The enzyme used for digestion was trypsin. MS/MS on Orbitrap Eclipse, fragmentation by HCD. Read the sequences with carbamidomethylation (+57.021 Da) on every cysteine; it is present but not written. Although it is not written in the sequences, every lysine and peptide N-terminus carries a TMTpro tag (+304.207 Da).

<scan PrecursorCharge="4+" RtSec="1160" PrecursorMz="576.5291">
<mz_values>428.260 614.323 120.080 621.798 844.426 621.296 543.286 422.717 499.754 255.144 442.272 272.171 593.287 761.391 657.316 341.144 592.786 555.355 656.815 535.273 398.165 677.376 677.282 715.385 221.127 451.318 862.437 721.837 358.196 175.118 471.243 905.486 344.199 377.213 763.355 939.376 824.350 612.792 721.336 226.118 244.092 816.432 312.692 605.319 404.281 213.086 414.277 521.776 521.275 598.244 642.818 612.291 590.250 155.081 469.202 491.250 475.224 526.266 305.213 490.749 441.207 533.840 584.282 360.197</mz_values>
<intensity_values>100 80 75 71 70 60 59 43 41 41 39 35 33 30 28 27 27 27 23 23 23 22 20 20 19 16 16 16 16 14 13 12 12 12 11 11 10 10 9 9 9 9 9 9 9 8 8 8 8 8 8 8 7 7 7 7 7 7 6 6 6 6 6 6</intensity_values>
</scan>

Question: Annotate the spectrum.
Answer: [(175.118, "y1"), (272.171, "y2"), (428.260, "y4"), (543.286, "y5"), (614.323, "y6"), (761.391, "y7"), (862.437, "y8"), (442.272, "b1"), (555.355, "b2"), (715.385, "b3"), (358.196, "b3^2"), (844.426, "b4"), (422.717, "b4^2"), (471.243, "b5^2"), (499.754, "b6^2"), (535.273, "b7^2"), (592.786, "b8^2"), (621.296, "b9^2"), (656.815, "b10^2"), (721.336, "b11^2"), (255.144, "y2-NH3"), (490.749, "b6-H2O^2"), (612.291, "b9-H2O^2"), (414.277, "a1"), (816.432, "a4"), (155.081, "PG internal"), (226.118, "PGA internal"), (244.092, "GAD internal"), (341.144, "PGAD internal"), (398.165, "PGADG internal"), (469.202, "PGADGA internal"), (120.080, "imm(F)"), (305.213, "tag ion"), (491.250, "b6-H2O^2+i"), (593.287, "b8^2+i"), (612.792, "b9-H2O^2+i"), (621.798, "b9^2+i"), (657.316, "b10^2+i"), (721.837, "b11^2+i")]

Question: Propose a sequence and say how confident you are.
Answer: HLCEPGADGAETFADGVPR (prob. 0.99)

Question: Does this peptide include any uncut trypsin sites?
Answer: None were missed.